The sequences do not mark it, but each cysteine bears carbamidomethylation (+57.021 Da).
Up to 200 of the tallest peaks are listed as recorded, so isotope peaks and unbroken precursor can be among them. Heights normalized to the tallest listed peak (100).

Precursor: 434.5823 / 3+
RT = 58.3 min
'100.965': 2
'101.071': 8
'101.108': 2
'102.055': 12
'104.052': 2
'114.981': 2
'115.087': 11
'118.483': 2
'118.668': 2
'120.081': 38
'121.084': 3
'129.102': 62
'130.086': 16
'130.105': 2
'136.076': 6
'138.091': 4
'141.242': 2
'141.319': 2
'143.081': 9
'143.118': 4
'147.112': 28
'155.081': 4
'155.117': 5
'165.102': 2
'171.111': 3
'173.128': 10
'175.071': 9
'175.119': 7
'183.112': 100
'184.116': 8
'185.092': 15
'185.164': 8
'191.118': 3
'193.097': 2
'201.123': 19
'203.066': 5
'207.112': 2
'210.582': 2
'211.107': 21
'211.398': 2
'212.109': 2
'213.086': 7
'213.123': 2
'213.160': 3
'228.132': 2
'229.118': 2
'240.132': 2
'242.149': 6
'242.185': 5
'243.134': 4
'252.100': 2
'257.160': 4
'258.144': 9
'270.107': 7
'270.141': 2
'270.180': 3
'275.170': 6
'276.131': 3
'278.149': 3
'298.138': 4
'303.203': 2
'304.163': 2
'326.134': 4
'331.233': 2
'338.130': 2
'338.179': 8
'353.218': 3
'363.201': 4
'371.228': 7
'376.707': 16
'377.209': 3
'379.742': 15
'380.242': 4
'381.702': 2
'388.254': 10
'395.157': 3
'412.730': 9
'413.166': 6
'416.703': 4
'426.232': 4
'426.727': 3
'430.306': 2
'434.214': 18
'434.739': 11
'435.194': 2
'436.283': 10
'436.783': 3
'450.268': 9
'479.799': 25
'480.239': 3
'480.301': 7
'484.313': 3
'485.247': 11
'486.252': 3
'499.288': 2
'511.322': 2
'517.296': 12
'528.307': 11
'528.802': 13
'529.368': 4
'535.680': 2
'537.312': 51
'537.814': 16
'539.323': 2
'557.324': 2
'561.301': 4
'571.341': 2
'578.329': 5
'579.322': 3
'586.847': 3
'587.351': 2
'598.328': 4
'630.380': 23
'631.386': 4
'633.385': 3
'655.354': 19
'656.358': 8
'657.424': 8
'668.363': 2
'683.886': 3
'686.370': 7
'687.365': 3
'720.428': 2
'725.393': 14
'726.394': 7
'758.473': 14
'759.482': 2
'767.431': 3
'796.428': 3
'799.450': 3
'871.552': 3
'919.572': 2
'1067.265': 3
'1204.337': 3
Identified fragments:
imm(Q)	101.071
imm(K)	101.108
a1	102.055
y1-18	129.102
y1-17	130.086
y1-18 M+1	130.105
y2(2+)	138.091
y1	147.112
a2	201.123
b2-18	211.107
b2-18 M+1	212.109
b2	229.118
y2-18	257.160
y2-17	258.144
y2	275.170
b3-18	326.134
y3-17	371.228
y6(2+)	379.742
y6(2+) M+1	380.242
y3	388.254
b4-18	413.166
y7(2+)	436.283
y7(2+) M+1	436.783
y8(2+)	479.799
y8(2+) M+1	480.301
internal-LKLE	484.313
y4-18	499.288
y4	517.296
y9-18(2+)	528.307
y9-17(2+)	528.802
y9(2+)	537.312
y9(2+) M+1	537.814
y10-17(2+)	578.329
y10(2+)	586.847
y10(2+) M+1	587.351
y5	630.380
y5 M+1	631.386
y6	758.473
y6 M+1	759.482
b7-18	767.431
y7	871.552
Candidates:
#1 EVDSLKLELQK | 0.99
Mods: none | Chemical formula: C57H100N14O20 | Theoretical neutral mass: 1300.7238 Da | Precursor mass error: +1.0 ppm | Bond coverage: 10 of 10 | Neutral mass: 1300.725 Da
Likely co-fragmented peptide: AAFQFGVK (2+, m/z 434.24): b2 143.081, y3 303.203, y4 450.268, y6 725.393, y7 796.428

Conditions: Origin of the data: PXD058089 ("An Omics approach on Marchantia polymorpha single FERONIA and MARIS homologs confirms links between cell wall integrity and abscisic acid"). Sample species: Marchantia polymorpha. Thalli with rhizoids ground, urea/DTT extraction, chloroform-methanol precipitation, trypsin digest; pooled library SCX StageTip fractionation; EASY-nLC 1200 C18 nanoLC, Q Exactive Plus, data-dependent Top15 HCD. Peptides were produced with trypsin as the protease. Setup: Q Exactive Plus, HCD.